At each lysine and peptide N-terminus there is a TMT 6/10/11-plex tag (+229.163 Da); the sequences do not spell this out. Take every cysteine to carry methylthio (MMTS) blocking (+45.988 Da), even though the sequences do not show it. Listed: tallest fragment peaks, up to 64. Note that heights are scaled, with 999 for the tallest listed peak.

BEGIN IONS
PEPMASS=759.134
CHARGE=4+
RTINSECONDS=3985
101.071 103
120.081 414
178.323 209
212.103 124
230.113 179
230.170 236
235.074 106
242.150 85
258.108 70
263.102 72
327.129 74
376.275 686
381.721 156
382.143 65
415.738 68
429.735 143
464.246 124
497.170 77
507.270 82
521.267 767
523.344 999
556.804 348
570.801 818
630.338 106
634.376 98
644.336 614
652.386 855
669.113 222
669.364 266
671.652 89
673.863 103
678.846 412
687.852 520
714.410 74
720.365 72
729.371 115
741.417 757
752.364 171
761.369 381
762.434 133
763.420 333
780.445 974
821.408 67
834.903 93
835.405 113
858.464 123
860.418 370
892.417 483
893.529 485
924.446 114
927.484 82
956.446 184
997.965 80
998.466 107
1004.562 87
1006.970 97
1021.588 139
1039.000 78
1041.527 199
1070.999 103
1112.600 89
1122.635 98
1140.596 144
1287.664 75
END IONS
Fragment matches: 376.275 y1, 523.344 y2, 652.386 y3, 780.445 y4, 893.529 y5, 1021.588 y6, 1122.635 y7, 714.410 b5, 858.464 b7, 429.735 b7^2, 927.484 b8, 464.246 b8^2, 1041.527 b9, 521.267 b9^2, 1140.596 b10, 570.801 b10^2, 1287.664 b11, 644.336 b11^2, 687.852 b12^2, 761.369 b13^2, 834.903 b14^2, 892.417 b15^2, 956.446 b16^2, 1006.970 b17^2, 1070.999 b18^2, 634.376 y3-H2O, 762.434 y4-H2O, 763.420 y4-NH3, 381.721 y4-H2O^2, 1004.562 y6-NH3, 821.408 y11-H2O^2, 678.846 b12-H2O^2, 752.364 b13-H2O^2, 997.965 b17-H2O^2, 998.466 b17-NH3^2, 1112.600 a10, 212.103 internal-QT-H2O, 230.113 internal-QT, 235.074 internal-SM[Oxidation], 242.150 internal-QI, 258.108 internal-QE, 263.102 internal-FD, 382.143 internal-FSM[Oxidation], 497.170 internal-SM[Oxidation]FD, 101.071 immonium Q, 120.081 immonium F, 230.170 intact tag, 835.405 b14^2 13C
Match: RAGAEGSS[Dehydrated]NVFSM[Oxidation]FDQTQIQEFK
Assignment confidence: 0.90
PTMs: dehydration on S8 and oxidation on M13
Elemental formula: C127[13C]8H207N33[15N]2O42S
Monoisotopic mass: 3032.5068 Da
Intensity explained: 80%
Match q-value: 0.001
Measured neutral mass: 3032.507 Da
Stretches of unproven order: R1-E5, G6-S7

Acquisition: The material is from Mus musculus. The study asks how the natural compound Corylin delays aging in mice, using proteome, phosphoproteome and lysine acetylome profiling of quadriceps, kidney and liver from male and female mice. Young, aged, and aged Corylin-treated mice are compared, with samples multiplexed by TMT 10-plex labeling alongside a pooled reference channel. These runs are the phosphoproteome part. Recorded for this sample: strain: C57BL/6J; material: quadriceps muscle; extract: TiO2 phosphopeptide enrichment (acetyl-lysine flow-through); sex: male; mixed groups: young, aged, aged + Corylin, pooled reference. Peptides were produced with trypsin as the protease. Instrument | Orbitrap Fusion Lumos.